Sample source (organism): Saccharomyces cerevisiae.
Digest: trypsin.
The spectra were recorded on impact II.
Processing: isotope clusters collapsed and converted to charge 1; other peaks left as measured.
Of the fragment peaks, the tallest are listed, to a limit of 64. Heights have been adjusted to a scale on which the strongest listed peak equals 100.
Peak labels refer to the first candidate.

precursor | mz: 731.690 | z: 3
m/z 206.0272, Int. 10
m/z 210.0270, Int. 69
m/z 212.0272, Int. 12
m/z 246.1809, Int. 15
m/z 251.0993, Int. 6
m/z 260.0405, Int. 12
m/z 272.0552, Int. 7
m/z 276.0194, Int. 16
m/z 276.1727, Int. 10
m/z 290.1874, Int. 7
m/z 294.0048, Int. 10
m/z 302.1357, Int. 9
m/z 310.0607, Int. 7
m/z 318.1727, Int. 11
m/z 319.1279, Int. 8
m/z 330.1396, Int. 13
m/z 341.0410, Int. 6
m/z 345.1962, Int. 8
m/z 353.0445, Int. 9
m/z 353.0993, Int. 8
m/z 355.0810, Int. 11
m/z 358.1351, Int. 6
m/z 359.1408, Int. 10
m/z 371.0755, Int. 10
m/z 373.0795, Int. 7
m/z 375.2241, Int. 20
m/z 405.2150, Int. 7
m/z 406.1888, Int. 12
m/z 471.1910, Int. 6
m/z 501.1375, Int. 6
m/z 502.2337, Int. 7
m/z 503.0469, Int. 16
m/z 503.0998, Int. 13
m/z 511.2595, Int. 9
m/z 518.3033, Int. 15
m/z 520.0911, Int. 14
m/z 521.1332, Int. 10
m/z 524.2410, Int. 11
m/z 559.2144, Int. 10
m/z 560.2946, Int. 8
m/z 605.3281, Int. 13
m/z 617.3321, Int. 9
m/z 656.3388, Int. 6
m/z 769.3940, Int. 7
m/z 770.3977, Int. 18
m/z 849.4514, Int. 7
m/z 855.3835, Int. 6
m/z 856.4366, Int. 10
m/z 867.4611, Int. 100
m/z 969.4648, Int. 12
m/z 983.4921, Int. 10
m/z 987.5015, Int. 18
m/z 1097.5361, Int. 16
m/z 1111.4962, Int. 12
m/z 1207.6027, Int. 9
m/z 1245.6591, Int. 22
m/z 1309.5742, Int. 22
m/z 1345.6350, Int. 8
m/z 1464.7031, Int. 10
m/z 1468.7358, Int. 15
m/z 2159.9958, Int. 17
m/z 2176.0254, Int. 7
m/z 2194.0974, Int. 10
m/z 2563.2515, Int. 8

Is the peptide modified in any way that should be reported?
No modifications to list.

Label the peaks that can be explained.
246.1809 is y2, 276.1727 is b2, 330.1396 is int SNQ, 358.1351 is int QND, 375.2241 is y3, 405.2150 is b3, 518.3033 is b4, 605.3281 is b5, 770.3977 is y6, 849.4514 is y7-18, 867.4611 is y7, 969.4648 is b8, 1097.5361 is b9, 1309.5742 is b11-17

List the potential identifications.
FKEISYSNQNDPFTFEVK (confidence 0.99)

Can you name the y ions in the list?
y2, y3, y6 and y7.

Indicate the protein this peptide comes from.
Phosphatidylinositol 4,5-bisphosphate-binding protein SLM2 (SLM2, P53955), residues 431 to 448.

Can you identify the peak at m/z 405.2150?
That's b3 at m/z 405.2150, in other words the first 3 residues (FKE), charge 1+.

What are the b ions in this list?
b2, b3, b4, b5, b8 and b9.